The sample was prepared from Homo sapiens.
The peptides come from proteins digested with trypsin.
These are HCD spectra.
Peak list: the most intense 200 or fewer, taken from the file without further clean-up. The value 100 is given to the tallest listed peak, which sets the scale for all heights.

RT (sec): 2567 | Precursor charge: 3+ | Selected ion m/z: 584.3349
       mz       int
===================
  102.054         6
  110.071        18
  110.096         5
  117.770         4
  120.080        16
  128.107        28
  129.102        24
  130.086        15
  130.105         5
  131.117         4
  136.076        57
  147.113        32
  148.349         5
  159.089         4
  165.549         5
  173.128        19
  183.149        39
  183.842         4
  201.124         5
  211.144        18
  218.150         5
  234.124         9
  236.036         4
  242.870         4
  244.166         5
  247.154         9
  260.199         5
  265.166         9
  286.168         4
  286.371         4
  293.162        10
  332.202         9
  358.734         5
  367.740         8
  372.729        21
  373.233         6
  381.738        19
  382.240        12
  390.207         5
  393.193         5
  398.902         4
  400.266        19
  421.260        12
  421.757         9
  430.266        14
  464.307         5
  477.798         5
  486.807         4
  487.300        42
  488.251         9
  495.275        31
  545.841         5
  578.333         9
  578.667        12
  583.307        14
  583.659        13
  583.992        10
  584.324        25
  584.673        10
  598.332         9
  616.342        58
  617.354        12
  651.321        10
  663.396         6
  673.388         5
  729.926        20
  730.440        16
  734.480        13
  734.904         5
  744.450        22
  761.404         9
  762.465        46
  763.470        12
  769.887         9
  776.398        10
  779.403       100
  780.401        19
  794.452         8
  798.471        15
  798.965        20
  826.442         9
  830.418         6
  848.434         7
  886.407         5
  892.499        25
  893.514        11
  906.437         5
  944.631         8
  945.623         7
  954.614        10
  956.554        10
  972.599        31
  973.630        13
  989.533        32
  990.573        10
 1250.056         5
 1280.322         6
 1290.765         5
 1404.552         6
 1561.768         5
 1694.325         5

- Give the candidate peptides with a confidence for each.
  [Acetyl]-LHIRTVPLYESPRK
Certainty: very high

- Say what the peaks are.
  [(779.403, "y6"), (616.342, "y5"), (136.076, "imm Y"), (762.465, "b6"), (487.300, "y4"), (183.149, "PL-CO internal"), (147.113, "y1"), (989.533, "y8"), (495.275, "y8^2"), (972.599, "b8"), (128.107, "a1"), (892.499, "y7"), (129.102, "y1-H2O"), (744.450, "b6-H2O"), (372.729, "b6-H2O^2"), (729.926, "y12^2"), (780.401, "y6 isotope"), (381.738, "b6^2"), (173.128, "TV-CO internal"), (400.266, "y3"), (110.071, "imm H"), (211.144, "PL internal"), (130.086, "y1-NH3"), (430.266, "b7^2"), (382.240, "b6^2 isotope"), (421.260, "b7-H2O^2"), (763.470, "b6 isotope"), (578.667, "precursor-NH3^3"), (293.162, "b2"), (578.333, "precursor-H2O^3"), (598.332, "y5-H2O"), (332.202, "b5^2"), (761.404, "y6-H2O"), (265.166, "a2"), (102.054, "imm E"), (373.233, "b6-H2O^2 isotope"), (663.396, "b5"), (390.207, "y6^2"), (477.798, "b8-H2O^2"), (201.124, "TV internal"), (673.388, "y11^2"), (130.105, "y1-H2O isotope"), (486.807, "b8^2")]

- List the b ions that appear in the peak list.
  b2, b5, b6, b7 and b8.

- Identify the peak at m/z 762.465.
  Identity of m/z 762.465: b6 - the first 6 residues (LHIRTV), charge 1+.

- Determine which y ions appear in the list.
  y1, y3, y4, y5, y6, y7, y8, y11 and y12.